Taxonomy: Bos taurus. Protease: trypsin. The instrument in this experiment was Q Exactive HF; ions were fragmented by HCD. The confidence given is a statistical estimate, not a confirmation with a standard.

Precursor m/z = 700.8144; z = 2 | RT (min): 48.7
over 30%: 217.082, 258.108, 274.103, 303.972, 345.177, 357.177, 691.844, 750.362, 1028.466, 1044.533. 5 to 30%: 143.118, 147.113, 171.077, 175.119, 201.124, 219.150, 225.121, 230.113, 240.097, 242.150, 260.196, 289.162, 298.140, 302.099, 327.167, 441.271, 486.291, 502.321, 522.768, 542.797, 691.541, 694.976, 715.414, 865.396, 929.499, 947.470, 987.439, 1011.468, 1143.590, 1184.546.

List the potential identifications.
TDGVYDPVEYDK
Confidence in the match: confident

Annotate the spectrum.
147.113 (y1 +K) | 750.362 (y6) | 865.396 (y7 +D) | 1028.466 (y8 +Y) | 1184.546 (y10 +GV) | 217.082 (b2 +TD) | 274.103 (b3 +G)

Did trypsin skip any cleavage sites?
Zero missed sites.